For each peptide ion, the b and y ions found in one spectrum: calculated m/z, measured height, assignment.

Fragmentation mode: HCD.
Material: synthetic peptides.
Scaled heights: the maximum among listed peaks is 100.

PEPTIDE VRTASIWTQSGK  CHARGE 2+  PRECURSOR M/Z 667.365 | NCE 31
147.113 33 y1
204.134 63 y2
256.177 12 b2
291.166 100 y3
357.224 4 b3
407.732 8 b7^2
419.225 23 y4
428.262 6 b4
458.256 8 b8^2
515.294 13 b5
520.273 45 y5
522.285 3 b9^2
565.801 5 b10^2
617.831 6 y11^2
628.378 71 b6
706.352 35 y6
814.457 67 b7
819.436 5 y7
906.468 8 y8
915.505 42 b8
977.505 5 y9
1043.563 46 b9
1078.553 16 y10
1130.595 26 b10
1187.617 23 b11

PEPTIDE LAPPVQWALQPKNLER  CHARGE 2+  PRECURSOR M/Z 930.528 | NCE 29
175.119 1 y1
185.128 1 b2
304.162 1 y2
606.361 1 b6
627.851 1 y10^2
691.881 1 y11^2
741.415 1 y12^2
756.436 5 y6
789.941 3 y13^2
792.440 1 b7
838.468 100 y14^2
863.477 1 b8
873.986 3 y15^2
884.495 2 y7
976.561 1 b9
997.579 2 y8
1068.616 3 y9
1104.620 1 b10
1254.695 4 y10
1382.754 2 y11
1578.875 2 y13

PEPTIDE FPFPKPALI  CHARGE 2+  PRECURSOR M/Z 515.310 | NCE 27
132.102 14 y1
245.128 67 b2
245.186 11 y2
319.715 6 y6^2
392.197 19 b3
393.250 12 y7^2
413.276 22 y4
441.776 74 y8^2
449.763 18 b8^2
489.250 2 b4
541.371 7 y5
617.345 2 b5
638.424 100 y6
785.492 59 y7
882.545 12 y8
898.519 18 b8

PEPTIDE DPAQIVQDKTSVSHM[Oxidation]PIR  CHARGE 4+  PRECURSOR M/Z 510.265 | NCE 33
175.119 37 y1
213.087 63 b2
284.124 40 b3
335.179 19 y5^2
378.695 12 y6^2
385.256 100 y3
412.183 30 b4
428.229 10 y7^2
471.745 11 y8^2
472.242 20 y12^3
505.265 57 y13^3
522.269 43 y9^2
525.267 18 b5
532.291 46 y4
542.959 26 y14^3
585.645 14 y15^3
586.316 23 y10^2
609.324 26 y16^3
624.335 8 b6
643.830 30 y11^2
669.350 21 y5
707.859 46 y12^2
756.382 28 y6
757.393 57 y13^2
813.935 24 y14^2
855.451 9 y7
942.483 11 y8
1043.530 15 y9

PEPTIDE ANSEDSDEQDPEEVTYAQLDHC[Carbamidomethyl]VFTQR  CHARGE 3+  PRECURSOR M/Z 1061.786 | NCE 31
175.119 18 y1
186.087 33 b2
273.119 23 b3
303.178 8 y2
402.162 6 b4
404.225 15 y3
474.229 5 y7^2
517.189 11 b5
551.294 24 y4
588.285 4 y9^2
604.221 3 b6
650.362 11 y5
687.833 9 y11^2
719.248 5 b7
769.364 14 y12^2
810.393 23 y6
819.888 25 y13^2
848.290 5 b8
869.422 15 y14^2
933.944 9 y15^2
947.452 38 y7
998.465 5 y16^2
1046.991 100 y17^2
1091.376 4 b10
1104.505 31 y18^2
1168.534 9 y19^2
1175.563 18 y9
1233.056 6 y20^2
1290.569 5 y21^2
1303.621 17 y10
1334.085 5 y22^2
1374.658 26 y11
1391.599 6 y23^2
1537.722 11 y12
1638.769 16 y13
1737.838 3 y14

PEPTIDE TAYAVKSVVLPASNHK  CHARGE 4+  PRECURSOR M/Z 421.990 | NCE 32
147.113 20 y1
173.092 28 b2
243.127 2 y4^2
284.172 12 y2
327.172 60 y6^2
336.155 8 b3
351.201 2 y10^3
361.198 2 b7^2
383.714 4 y7^2
398.215 5 y3
407.193 6 b4
485.247 26 y4
506.261 8 b5
556.284 37 y5
634.356 4 b6
653.337 100 y6
701.390 5 b14^2
721.388 6 b7
766.421 7 y7
820.456 10 b8
865.489 2 y8
919.525 7 b9
1051.589 2 y10

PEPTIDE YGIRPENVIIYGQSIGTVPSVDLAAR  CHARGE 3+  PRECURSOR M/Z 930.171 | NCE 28
175.119 2 y1
221.092 2 b2
246.156 2 y2
317.193 2 y3
334.176 1 b3
414.732 9 y8^2
415.711 1 b7^2
430.277 6 y4
464.267 2 y9^2
465.246 8 b8^2
490.277 3 b4
521.788 13 b9^2
545.304 4 y5
578.330 13 b10^2
599.843 1 y12^2
659.861 6 b11^2
688.372 3 b12^2
707.388 1 y14^2
716.373 1 b6
731.405 3 y7
752.401 5 b13^2
795.917 12 b14^2
817.431 1 y16^2
828.457 100 y8
852.459 1 b15^2
880.970 2 b16^2
927.526 13 y9
929.484 12 b8
931.494 3 b17^2
981.028 1 b18^2
1028.573 14 y10
1042.568 23 b9
1085.595 54 y11
1155.652 30 b10
1198.679 9 y12
1285.711 7 y13
1318.715 11 b11
1375.737 6 b12
1413.770 1 y14
1470.791 3 y15
1503.795 3 b13
1590.828 2 b14
1633.854 2 y16
1703.911 1 b15
1746.938 1 y17
1961.049 1 b18

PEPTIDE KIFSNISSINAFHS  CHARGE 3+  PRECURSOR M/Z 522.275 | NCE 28
106.050 10 y1
242.186 5 b2
243.109 37 y2
288.132 4 y5^2
295.668 2 b5^2
344.674 10 y6^2
352.211 8 b6^2
388.190 4 y7^2
389.255 5 b3
390.177 19 y3
395.727 23 b7^2
431.706 6 y8^2
461.214 25 y4
476.287 6 b4
552.806 2 b10^2
575.257 100 y5
590.330 81 b5
688.341 27 y6
703.414 52 b6
775.373 66 y7
790.446 10 b7
862.405 52 y8
877.478 30 b8
990.562 5 b9